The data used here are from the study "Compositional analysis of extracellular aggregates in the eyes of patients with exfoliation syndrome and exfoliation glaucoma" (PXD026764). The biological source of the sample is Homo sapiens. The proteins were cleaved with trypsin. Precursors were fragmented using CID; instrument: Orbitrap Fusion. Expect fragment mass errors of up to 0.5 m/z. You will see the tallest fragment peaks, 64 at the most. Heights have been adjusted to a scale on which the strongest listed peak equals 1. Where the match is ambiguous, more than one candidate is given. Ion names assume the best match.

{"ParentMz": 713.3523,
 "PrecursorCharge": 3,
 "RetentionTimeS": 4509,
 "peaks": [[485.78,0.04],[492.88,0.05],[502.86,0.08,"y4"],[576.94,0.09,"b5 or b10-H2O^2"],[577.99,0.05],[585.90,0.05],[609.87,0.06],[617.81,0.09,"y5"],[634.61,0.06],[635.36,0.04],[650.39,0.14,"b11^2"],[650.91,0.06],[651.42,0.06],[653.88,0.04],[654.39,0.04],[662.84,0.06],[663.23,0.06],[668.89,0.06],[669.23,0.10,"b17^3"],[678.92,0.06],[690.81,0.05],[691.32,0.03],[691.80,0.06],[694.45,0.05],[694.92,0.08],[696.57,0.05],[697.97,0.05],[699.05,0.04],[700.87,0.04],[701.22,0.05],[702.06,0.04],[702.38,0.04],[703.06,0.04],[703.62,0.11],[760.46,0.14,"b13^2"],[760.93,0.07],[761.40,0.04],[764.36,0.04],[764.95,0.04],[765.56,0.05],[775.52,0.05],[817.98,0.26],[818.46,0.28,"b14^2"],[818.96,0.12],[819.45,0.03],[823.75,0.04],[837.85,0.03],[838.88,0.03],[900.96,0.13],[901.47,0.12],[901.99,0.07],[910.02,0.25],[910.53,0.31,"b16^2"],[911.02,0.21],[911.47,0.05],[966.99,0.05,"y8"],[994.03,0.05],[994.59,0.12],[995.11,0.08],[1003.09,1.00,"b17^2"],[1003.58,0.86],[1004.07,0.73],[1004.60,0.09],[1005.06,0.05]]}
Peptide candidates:
  RVHLAPPLTWEGYDPSWN - 98%
Calculated mass: 2137.0381 Da
Backbone bonds with an ion: 6 of 17
Source protein: Alpha-1,3-mannosyl-glycoprotein 2-beta-N-acetylglucosaminyltransferase (MGAT1, P26572)
Protein positions: 428-445
Taxon: Homo sapiens
Order taken from the database: R1-W10, G12-Y13, P15-S16